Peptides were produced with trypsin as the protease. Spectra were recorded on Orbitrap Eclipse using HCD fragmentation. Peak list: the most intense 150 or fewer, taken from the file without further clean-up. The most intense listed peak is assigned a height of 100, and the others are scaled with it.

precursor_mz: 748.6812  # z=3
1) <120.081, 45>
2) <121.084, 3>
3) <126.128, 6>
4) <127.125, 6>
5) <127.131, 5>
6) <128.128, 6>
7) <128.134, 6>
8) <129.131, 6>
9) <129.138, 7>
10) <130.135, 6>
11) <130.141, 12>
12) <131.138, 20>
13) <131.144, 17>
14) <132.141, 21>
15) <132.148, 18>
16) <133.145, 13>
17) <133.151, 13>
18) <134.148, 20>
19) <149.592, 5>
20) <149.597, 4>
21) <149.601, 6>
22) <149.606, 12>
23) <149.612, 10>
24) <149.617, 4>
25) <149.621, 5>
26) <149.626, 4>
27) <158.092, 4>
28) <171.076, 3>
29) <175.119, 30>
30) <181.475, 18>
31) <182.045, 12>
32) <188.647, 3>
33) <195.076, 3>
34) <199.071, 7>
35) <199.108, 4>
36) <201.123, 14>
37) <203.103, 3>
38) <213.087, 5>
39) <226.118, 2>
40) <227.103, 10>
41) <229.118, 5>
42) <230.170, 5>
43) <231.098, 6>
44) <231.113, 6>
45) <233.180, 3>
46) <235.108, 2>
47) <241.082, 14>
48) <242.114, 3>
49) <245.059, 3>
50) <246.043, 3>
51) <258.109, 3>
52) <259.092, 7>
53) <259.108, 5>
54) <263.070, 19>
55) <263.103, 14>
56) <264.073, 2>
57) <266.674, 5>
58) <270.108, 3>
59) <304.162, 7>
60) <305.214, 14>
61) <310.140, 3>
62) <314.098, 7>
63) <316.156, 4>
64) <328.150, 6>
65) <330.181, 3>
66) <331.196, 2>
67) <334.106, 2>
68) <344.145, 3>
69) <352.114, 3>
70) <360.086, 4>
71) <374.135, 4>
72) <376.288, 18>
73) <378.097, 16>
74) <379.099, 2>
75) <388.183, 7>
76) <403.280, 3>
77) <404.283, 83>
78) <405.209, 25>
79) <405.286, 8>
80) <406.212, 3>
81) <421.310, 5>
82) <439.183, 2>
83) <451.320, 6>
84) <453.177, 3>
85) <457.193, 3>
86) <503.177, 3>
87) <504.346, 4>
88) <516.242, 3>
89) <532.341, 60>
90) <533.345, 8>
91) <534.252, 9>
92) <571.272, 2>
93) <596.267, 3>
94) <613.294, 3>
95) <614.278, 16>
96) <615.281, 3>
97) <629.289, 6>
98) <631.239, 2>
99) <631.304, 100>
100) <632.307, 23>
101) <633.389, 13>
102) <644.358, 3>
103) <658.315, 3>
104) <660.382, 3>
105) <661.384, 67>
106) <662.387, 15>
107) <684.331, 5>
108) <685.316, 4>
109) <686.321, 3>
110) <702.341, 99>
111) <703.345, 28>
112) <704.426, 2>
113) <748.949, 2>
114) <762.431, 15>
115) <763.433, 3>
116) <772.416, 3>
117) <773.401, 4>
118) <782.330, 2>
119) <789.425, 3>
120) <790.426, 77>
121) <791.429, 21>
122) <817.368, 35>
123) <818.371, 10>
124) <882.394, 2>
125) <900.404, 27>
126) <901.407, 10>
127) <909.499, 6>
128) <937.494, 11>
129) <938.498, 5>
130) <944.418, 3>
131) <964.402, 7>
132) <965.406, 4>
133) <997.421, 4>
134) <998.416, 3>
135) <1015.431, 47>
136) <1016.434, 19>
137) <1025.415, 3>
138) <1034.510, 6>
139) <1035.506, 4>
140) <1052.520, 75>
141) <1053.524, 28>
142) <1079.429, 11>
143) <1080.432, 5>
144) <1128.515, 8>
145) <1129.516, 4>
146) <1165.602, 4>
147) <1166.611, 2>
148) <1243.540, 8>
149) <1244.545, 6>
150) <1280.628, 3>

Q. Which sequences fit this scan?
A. [+304.2071]-VQEEFDIDM[+15.9949]DAPETER
Certainty: very strong, 99%

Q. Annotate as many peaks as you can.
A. Imm-F (120.081), Imm-F 13C (121.084), reporter ion (126.128), reporter ion (127.125), reporter ion (127.131), reporter ion (128.128), reporter ion (128.134), reporter ion (129.131), reporter ion (129.138), reporter ion (130.135), reporter ion (130.141), reporter ion (131.138), reporter ion (131.144), reporter ion (132.141), reporter ion (132.148), reporter ion (133.145), reporter ion (133.151), reporter ion (134.148), y1-17 (158.092), y1 (175.119), internal PE-28 (199.108), internal DI-28 (201.123), internal ET-28 (203.103), internal ET-18 (213.087), internal PE (227.103), internal DI (229.118), internal ET (231.098), internal FD-28 (235.108), internal EE-18 (241.082), internal QE (258.109), internal EE (259.092), internal DM[+15.9949] (263.070), internal FD (263.103), internal DM[+15.9949] 13C (264.073), y2 (304.162), whole tag (305.214), internal PET-18 (310.140), y5(2+) (316.156), internal PET (328.150), internal M[+15.9949]DA (334.106), internal DID (344.145), a1 (376.288), internal DM[+15.9949]D (378.097), internal DM[+15.9949]D 13C (379.099), y3-17 (388.183), b1 (404.283), y3 (405.209), b1 13C (405.286), y3 13C (406.212), internal PETE (457.193), a2 (504.346), y4-18 (516.242), b2 (532.341), b2 13C (533.345), y4 (534.252), y5-18 (613.294), y5-17 (614.278), y5-17 13C (615.281), y5 (631.304), y5 13C (632.307), a3 (633.389), b3-17 (644.358), b3 (661.384), b3 13C (662.387), y6-18 (684.331), y6-17 (685.316), y6-17 13C (686.321), y6 (702.341), y6 13C (703.345), a4 (762.431), a4 13C (763.433), b4-18 (772.416), b4-17 (773.401), b4 (790.426), b4 13C (791.429), y7 (817.368), y7 13C (818.371), y8-64 (900.404), y8-64 13C (901.407), a5 (909.499), b5 (937.494), b5 13C (938.498), y8 (964.402), y8 13C (965.406), y9-64 (1015.431), y9-64 13C (1016.434), b6-18 (1034.510), b6-18 13C (1035.506), b6 (1052.520), b6 13C (1053.524), y9 (1079.429), y9 13C (1080.432), y10-64 (1128.515), y10-64 13C (1129.516), b7 (1165.602), b7 13C (1166.611), y11-64 (1243.540), y11-64 13C (1244.545), b8 (1280.628)

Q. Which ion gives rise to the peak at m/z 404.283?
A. It is b1 at m/z 404.283: the first residue (V), charge 1+.